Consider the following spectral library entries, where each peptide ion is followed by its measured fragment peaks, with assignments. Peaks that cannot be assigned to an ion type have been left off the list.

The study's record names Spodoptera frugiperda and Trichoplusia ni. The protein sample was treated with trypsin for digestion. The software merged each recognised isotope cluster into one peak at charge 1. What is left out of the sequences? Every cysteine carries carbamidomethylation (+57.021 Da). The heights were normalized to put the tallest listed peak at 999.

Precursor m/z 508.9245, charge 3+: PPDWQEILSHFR
[
[120.081]=91 immonium F
[175.119]=91 y1
[230.127]=92 y3^2
[273.642]=54 y4^2
[310.142]=51 b3
[322.188]=75 y2
[330.186]=57 y5^2
[459.247]=184 y3
[546.277]=999 y4
[624.279]=244 b5
[659.365]=917 y5
[714.359]=85 y11^2
[753.321]=954 b6
[772.450]=178 y6
[866.406]=216 b7
[901.485]=220 y7
[1524.763]=148 p
]
Confidence in the match: 0.99

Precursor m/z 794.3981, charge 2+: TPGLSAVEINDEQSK
[
[130.086]=98 y1-NH3
[147.112]=127 y1
[199.107]=236 b2
[234.145]=148 y2
[238.119]=120 b3-H2O
[256.129]=409 b3
[456.253]=146 b5
[720.317]=131 y6
[833.396]=197 y7
[962.454]=157 y8
[1061.519]=159 y9
[1132.540]=197 y10
[1219.573]=999 y11
[1389.705]=173 y13
]
Confidence in the match: 0.99

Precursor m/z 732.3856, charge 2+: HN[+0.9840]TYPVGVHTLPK
[
[211.145]=138 internal LP
[244.165]=999 y2
[253.093]=644 b2
[339.202]=209 y6-NH3^2
[354.141]=179 b3
[357.249]=201 y3
[503.746]=164 b9^2
[869.423]=409 b8
[947.567]=229 y9
[1089.511]=672 b10-H2O
[1211.666]=295 y11
[1326.697]=514 y12
]
Confidence in the match: 0.99

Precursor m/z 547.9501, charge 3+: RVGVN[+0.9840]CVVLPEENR
[
[120.080]=15 b2-NH3^2
[175.119]=20 y1
[289.161]=39 y2
[393.699]=12 b7^2
[412.266]=32 b4
[418.203]=57 y3
[527.293]=127 b5
[627.273]=38 y5-NH3
[644.300]=999 y5
[687.324]=329 b6
[757.388]=452 y6
[786.392]=390 b7
[856.456]=94 y7
[857.461]=158 a8
[885.460]=357 b8
[955.528]=16 y8
[981.512]=171 b9-NH3
]
Confidence in the match: 0.99

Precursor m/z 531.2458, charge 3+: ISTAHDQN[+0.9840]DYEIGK
[
[129.102]=71 y1-H2O
[130.086]=15 y1-NH3
[136.076]=46 immonium Y
[147.113]=74 y1
[173.129]=132 a2
[186.123]=47 y2-H2O
[201.124]=77 b2
[204.134]=274 y2
[209.103]=19 internal AH
[253.093]=41 internal HD
[310.152]=19 internal TAH
[317.218]=152 y3
[397.185]=43 internal STAH
[428.251]=15 y4-H2O
[446.262]=20 y4
[523.165]=14 internal N[+0.9840]DYE
[609.322]=74 y5
[610.263]=193 y10^2
[687.801]=17 y12-NH3^2
[724.353]=52 y6
[730.826]=20 y13-H2O^2
[839.376]=121 y7
[950.414]=46 y8-NH3
[967.428]=45 y8
[1082.459]=254 y9
[1219.521]=37 y10
[1290.564]=122 y11
[1391.611]=295 y12
[1461.627]=108 y13-NH3
[1478.641]=999 y13
]
Confidence in the match: 0.99